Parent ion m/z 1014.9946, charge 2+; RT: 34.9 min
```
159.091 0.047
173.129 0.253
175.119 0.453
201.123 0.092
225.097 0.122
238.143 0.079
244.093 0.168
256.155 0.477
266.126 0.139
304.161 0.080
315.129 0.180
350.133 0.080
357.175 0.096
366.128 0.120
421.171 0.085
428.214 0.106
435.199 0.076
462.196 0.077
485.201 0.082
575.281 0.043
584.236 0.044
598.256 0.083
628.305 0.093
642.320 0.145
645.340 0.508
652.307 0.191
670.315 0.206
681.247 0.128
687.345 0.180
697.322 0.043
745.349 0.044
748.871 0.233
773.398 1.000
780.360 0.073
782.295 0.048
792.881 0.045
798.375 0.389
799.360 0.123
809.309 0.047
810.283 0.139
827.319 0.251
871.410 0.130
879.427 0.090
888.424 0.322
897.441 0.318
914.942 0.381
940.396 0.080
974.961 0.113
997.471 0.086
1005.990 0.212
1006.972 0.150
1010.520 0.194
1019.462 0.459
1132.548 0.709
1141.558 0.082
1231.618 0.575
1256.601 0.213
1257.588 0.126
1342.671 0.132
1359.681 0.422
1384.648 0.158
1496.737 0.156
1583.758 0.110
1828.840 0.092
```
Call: TVSGTSHQVLMDGAPLMER - near certain, 99%
Molecular formula: C84H141N25O29S2; Calculated monoisotopic mass: 2027.9768 Da; Precursor error: -1.1 ppm; Explained intensity: 73%; Cleavages seen: 14 of 18; Protein match: Lipoprotein (MXAN_1162, Q1DD51); Residues: 267-285; Species: Myxococcus xanthus
Assigned peaks: 173.129 = a2, 175.119 = y1, 201.123 = b2, 225.097 = internal SH, 244.093 = internal DGA, 266.126 = internal HQ, 304.161 = y2, 428.214 = b5-H2O, 435.199 = y3, 628.305 = y5-NH3, 642.320 = a7, 645.340 = y5, 652.307 = b7-H2O, 670.315 = b7, 748.871 = y13(2+), 773.398 = y7, 780.360 = b8-H2O, 798.375 = b8, 871.410 = y16(2+), 879.427 = b9-H2O, 888.424 = y8, 897.441 = b9, 914.942 = y17(2+), 1005.990 = precursor-H2O(2+), 1010.520 = b10, 1019.462 = y9, 1132.548 = y10, 1141.558 = b11, 1231.618 = y11, 1256.601 = b12, 1359.681 = y12, 1384.648 = b14, 1496.737 = y13, 1583.758 = y14

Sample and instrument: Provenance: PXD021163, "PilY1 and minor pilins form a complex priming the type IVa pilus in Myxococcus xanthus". This one is from Myxococcus xanthus DK 1622. Recorded for this sample: strain: DK1622 derivative. The proteins underwent trypsin digestion. The mass spectrometer was Q Exactive.